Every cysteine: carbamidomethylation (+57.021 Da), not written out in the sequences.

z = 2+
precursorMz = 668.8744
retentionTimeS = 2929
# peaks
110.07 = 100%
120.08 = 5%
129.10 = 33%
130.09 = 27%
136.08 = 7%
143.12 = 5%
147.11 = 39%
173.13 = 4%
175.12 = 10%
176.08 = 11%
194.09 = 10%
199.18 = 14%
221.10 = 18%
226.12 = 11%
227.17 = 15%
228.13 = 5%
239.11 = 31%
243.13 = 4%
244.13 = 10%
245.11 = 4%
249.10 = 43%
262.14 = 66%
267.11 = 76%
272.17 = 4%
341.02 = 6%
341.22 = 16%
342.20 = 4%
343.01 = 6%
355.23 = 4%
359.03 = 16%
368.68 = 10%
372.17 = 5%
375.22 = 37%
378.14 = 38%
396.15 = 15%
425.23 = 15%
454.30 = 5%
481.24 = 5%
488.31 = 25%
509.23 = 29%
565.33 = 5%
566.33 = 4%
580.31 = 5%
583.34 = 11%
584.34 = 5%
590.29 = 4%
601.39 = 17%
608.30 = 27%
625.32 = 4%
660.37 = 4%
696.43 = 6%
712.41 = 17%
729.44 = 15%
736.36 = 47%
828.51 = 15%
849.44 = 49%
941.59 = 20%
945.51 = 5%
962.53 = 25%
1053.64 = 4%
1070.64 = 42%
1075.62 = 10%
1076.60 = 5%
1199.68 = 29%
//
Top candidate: HEELVQLLLDK (confident, 99%)
Calculated monoisotopic mass: 1335.7398 Da
Cleavages seen: 10 of 10
Neutral mass: 1335.734 Da
Residues the ladder does not order: none
Assignments: 147.11 is y1 +K; 262.14 is y2 +D; 375.22 is y3 +L; 488.31 is y4 +L; 601.39 is y5 +L; 729.44 is y6 +Q; 828.51 is y7 +V; 941.59 is y8 +L; 1070.64 is y9 +E; 1199.68 is y10 +E; 267.11 is b2 +HE; 396.15 is b3 +E; 509.23 is b4 +L; 608.30 is b5 +V; 736.36 is b6 +Q; 368.68 is b6^2+; 849.44 is b7 +L; 425.23 is b7^2+; 962.53 is b8 +L; 1075.62 is b9 +L; 129.10 is y1-H2O; 130.09 is y1-NH3; 244.13 is y2-H2O; 245.11 is y2-NH3; 712.41 is y6-NH3; 249.10 is b2-H2O; 378.14 is b3-H2O; 590.29 is b5-H2O; 945.51 is b8-NH3; 239.11 is a2; 481.24 is a4; 660.37 is parent-NH3^2+; 199.18 is LL-CO internal; 227.17 is LL internal; 228.13 is VQ internal; 243.13 is EL internal; 341.22 is LVQ internal; 342.20 is ELV internal; 355.23 is QLL internal; 372.17 is EEL internal; 454.30 is LVQL internal; 110.07 is imm H

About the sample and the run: Sample from Homo sapiens. The spectra were recorded with HCD fragmentation.